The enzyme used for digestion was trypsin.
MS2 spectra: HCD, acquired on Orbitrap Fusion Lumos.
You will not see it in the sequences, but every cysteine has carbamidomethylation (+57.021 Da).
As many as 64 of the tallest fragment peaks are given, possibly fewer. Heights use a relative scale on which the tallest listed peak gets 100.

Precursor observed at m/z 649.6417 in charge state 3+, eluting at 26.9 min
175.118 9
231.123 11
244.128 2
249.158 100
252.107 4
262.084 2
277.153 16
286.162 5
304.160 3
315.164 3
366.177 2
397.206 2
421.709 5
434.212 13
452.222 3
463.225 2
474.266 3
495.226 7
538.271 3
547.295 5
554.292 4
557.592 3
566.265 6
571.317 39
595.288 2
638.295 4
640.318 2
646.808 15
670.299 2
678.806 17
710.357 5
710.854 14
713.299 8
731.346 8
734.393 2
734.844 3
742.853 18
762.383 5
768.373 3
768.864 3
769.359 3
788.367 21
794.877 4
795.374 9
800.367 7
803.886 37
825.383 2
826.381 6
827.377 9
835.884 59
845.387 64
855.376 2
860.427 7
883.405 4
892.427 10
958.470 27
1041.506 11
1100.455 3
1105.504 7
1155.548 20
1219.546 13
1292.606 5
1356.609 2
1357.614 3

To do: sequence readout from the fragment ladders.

Neutral precursor mass: 1945.903 Da, from m/z 649.6417 at charge 3+.

y series read C-terminus first; origin at water plus a proton (19.018):
y1 175.118: +156.100 = R
y2 304.160: +129.042 = E
y ion 474.266: +170.106 = a gap that could be A + V, or G + L/I
y ion 571.317: +97.051 = P
y ion 731.346: +160.029 = C(+57.02)
y ion 788.367: +57.021 = G
y ion 845.387: +57.020 = G
y ion 958.470: +113.083 = L/I
y ion 1105.504: +147.034 = M(+15.99)
y ion 1219.546: +114.042 = N
y ion 1356.609: +137.063 = H
From the last y ion to the whole peptide (MH+): 590.30 = a gap of unknown composition

Reading, N- to C-terminus: (590.30 Da)HNM(+15.99)LGGCP(170.106 Da)ER (unresolved stretches are given as masses). L = Leu or Ile.

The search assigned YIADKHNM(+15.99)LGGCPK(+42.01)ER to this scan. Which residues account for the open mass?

590.30: YIADK, 590.306 by calculation
170.106: K(+42.01), 170.106 by calculation
Whole peptide: calculated 1945.914 Da, measured 1945.903.

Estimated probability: 0.90
Peak identities: 249.158 a2, 845.387 y7, 835.884 y14^2, 571.317 y4, 803.886 y14-64^2, 958.470 y8, 788.367 y6, 1155.548 y10-64, 742.853 y12^2, 678.806 y11^2, 277.153 b2, 646.808 y11-64^2, 710.854 y12-64^2, 1219.546 y10, 1041.506 y9-64, 892.427 y15^2, 827.377 y7-18, 175.118 y1, 731.346 y5, 800.367 y13^2, 1105.504 y9, 860.427 y15-64^2, 495.226 b8^2, 421.709 b7^2, 710.357 b6-18, 286.162 y4^2, 1292.606 y11-64, 554.292 y4-17, 252.107 internal HN, 452.222 internal ADKH, 474.266 y3, 768.373 y13-64^2, 557.592 y14^3, 304.160 y2, 315.164 internal ADK, 1357.614 y11 isotope, 262.084 internal NM(+15.99), 595.288 y15^3, 670.299 y11-17^2, 825.383 b7-17, 366.177 y5^2, 1356.609 y11, 397.206 internal PK(+42.01)E, 244.128 internal DK